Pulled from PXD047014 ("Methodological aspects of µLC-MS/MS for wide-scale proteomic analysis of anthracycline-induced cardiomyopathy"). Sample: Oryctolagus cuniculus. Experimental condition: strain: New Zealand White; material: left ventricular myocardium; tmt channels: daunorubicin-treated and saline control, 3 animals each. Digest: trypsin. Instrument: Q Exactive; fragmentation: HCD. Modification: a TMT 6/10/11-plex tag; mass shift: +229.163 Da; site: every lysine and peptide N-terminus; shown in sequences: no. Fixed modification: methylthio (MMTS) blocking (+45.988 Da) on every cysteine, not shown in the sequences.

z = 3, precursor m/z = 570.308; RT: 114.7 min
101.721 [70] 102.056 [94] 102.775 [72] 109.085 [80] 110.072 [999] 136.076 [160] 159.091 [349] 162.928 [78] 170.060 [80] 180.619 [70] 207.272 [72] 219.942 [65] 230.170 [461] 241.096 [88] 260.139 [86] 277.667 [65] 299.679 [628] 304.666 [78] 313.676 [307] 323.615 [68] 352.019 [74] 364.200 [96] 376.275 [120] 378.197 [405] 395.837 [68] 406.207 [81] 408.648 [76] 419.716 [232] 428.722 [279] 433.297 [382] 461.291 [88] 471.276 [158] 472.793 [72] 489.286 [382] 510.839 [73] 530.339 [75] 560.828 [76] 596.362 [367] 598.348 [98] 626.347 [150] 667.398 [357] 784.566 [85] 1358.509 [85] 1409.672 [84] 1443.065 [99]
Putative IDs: {"ASTHETWAYGK": "99%"}
Molecular formula: C72[13C]8H119N17[15N]2O22
Intensity explained: 67%
Bond coverage: 8 of 10
Organism: Oryctolagus cuniculus
Peak labels: [(110.072, "H immonium"), (230.170, "cleaved tag"), (378.197, "b5^2"), (433.297, "y2"), (489.286, "b3"), (596.362, "y3"), (667.398, "y4"), (159.091, "W immonium"), (313.676, "b4^2"), (428.722, "b6^2"), (419.716, "b6-H2O^2"), (136.076, "Y immonium"), (471.276, "b3-H2O"), (626.347, "b4"), (376.275, "y1"), (598.348, "a4"), (102.056, "E immonium"), (461.291, "a3")]